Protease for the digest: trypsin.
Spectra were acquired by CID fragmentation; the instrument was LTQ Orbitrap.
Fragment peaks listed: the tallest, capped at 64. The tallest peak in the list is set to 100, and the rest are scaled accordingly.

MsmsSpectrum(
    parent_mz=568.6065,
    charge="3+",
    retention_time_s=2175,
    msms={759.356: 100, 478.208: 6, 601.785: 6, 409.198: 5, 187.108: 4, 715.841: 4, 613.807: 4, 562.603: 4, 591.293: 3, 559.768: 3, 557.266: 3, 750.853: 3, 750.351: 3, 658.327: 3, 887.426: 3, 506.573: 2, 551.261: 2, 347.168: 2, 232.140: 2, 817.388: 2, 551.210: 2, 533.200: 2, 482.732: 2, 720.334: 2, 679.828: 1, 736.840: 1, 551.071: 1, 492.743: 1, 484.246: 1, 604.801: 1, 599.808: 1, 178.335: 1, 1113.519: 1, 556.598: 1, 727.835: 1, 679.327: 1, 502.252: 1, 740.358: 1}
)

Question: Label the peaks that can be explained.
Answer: 232.140 is y2 +GR, 347.168 is y3 +D, 478.208 is y4 +M, 591.293 is y5 +I, 720.334 is y6 +E, 817.388 is y7 +P, 409.198 is y7 2+, 482.732 is y8 2+ +F, 551.261 is y9 2+ +H, 601.785 is y10 2+ +T, 658.327 is y11 2+ +L, 715.841 is y12 2+ +D, 759.356 is y13 2+ +S, 506.573 is y13 3+, 187.108 is b2 +SV, 502.252 is b5 +SDL, 740.358 is b7 +TH, 887.426 is b8 +F, 492.743 is b9 2+ +P, 1113.519 is b10 +E, 557.266 is b10 2+, 613.807 is b11 2+ +I, 679.327 is b12 2+ +M, 736.840 is b13 2+ +D, 750.351 is y13-H2O 2+, 484.246 is b5-H2O, 604.801 is b11-H2O 2+, 727.835 is b13-H2O 2+, 562.603 is parent-H2O 3+, 679.828 is b12 2+ 13C, 750.853 is y13-H2O 2+ 13C

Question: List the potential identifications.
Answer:
- SVSDLTHFPEIMDGR (prob. 99%)